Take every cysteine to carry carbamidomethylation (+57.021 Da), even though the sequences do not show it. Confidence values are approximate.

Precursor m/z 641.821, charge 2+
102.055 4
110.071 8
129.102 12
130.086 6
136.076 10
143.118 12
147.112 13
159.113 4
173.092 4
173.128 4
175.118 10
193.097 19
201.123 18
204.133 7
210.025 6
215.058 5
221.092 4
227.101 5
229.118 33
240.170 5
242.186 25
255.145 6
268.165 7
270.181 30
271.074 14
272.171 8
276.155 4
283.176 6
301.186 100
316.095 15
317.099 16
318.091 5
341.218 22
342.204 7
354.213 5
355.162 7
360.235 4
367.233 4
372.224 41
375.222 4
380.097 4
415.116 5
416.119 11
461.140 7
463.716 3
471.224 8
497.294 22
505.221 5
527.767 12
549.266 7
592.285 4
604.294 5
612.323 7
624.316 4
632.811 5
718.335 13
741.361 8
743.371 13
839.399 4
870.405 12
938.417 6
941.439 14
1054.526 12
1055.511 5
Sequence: VELAEEDHGRK, 99%
Modifications: none | Formula: C53H87N17O20 | Theoretical neutral mass: 1281.6313 Da | Bond coverage: 9 of 10 | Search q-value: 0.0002 | Protein's organism: Mus musculus | Measured neutral mass: 1281.627 Da | Order not fixed by the main ion series: G9-R10
Labelled peaks: 102.06 [Imm-E], 110.07 [Imm-H], 129.10 [y1-H2O], 130.09 [y1-NH3], 147.11 [y1], 201.12 [a2], 229.12 [b2], 342.20 [b3], 360.24 [y3], 471.22 [y8 2+], 497.29 [y4], 527.77 [y9 2+], 592.29 [y10 2+], 612.32 [y5], 632.81 [p-H2O 2+], 741.36 [y6], 870.41 [y7], 941.44 [y8], 1054.53 [y9]

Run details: Sample source (organism): Mus musculus. Sample conditions: genotype: wild type. Proteolysis was carried out with trypsin. Mass spectrometer: Q Exactive Plus. Fragmentation method: HCD.